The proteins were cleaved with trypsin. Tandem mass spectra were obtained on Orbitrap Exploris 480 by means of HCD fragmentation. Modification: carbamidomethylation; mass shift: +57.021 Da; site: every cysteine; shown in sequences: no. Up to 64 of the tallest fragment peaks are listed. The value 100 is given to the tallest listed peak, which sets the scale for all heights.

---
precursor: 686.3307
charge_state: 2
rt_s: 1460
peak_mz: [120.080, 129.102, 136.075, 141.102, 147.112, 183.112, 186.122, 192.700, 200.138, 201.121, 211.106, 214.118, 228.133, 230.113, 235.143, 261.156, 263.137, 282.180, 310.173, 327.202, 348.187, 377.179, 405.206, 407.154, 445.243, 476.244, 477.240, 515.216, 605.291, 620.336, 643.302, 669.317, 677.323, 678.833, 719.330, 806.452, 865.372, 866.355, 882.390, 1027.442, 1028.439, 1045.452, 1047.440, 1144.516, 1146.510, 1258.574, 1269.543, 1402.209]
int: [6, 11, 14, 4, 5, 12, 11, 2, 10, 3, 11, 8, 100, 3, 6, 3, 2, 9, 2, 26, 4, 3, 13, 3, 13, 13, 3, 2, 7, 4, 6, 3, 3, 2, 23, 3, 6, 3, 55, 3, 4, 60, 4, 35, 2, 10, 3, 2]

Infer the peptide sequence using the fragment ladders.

The precursor ion at m/z 686.3307 carries charge 2+, so its neutral mass is 1370.647 Da.

y series from the C-terminal end, starting value H2O + H+ (19.018):
y1 147.112: +128.094 = K
y2 261.156: +114.044 = N
y3 348.187: +87.031 = S
y4 405.206: +57.019 = G
y5 476.244: +71.038 = A
y6 605.291: +129.047 = E
y7 719.330: +114.039 = N
y8 882.390: +163.060 = Y
y9 1045.452: +163.062 = Y
y10 1144.516: +99.064 = V
y11 1258.574: +114.058 = N
Subtract the last y ion from the whole peptide (MH+): 113.08 = L/I

Reading from the N-terminal end, the b series starts at a proton (1.007):
b2 228.133: +227.126 = a gap that fits A + R, or L/I + N, or Q + V (order open)
b3 327.202: +99.069 = V

Assigned peptide INVYYNEAGSNK, theoretical mass 1370.647 Da. The masses do not tell L from I, so that choice is not read from the ladders.

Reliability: 99%
Ion assignments:
b2 228.133
y9 1045.452
y8 882.390
y10 1144.516
b3 327.202
y7 719.330
imm. Y 136.075
y4 405.206
y5 476.244
b2-NH3 211.106
int. NV-CO 186.122
y1-H2O 129.102
y11 1258.574
a2 200.138
int. NV 214.118
y6 605.291
y8-NH3 865.372
int. VY-CO 235.143
y1 147.112
y3 348.187
y9-NH3 1028.439
int. NVY 377.179
y2 261.156
parent-H2O^2 677.323
y9-H2O 1027.442
int. YNE 407.154
int. VY 263.137
b3-NH3 310.173